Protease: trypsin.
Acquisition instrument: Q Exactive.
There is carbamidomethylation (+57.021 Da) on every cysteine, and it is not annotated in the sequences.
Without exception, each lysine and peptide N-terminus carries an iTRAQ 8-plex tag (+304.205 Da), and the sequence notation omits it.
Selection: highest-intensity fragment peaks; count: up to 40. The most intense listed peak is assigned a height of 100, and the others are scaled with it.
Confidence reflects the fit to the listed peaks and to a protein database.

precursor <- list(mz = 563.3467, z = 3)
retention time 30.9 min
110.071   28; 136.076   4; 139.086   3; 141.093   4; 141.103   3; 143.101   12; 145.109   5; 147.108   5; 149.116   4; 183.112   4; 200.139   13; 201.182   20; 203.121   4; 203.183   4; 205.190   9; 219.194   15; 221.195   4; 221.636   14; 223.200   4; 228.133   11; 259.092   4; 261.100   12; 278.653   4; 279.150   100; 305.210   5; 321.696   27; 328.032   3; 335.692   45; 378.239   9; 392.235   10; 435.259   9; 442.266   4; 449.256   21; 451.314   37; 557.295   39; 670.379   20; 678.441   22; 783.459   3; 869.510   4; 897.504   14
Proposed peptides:
  HDIININLK (very high, 99%)
Chemical formula: C62[13C]14H130N20[15N]2O20
Theoretical neutral mass: 1687.0242 Da
Precursor mass error: -3.5 ppm
Share of listed intensity explained: 70%
Bond coverage: 7 of 8
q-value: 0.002
Observed mass: 1687.018 Da
Identified fragments: 110.071: Imm-H | 200.139: int(IN-28) | 221.636: b1(2+) | 228.133: int(IN) | 279.150: b2(2+) | 305.210: cleaved tag | 335.692: b3(2+) | 392.235: b4(2+) | 442.266: b1 | 449.256: b5(2+) | 451.314: y1 | 557.295: b2 | 670.379: b3 | 678.441: y3 | 783.459: b4 | 869.510: a5 | 897.504: b5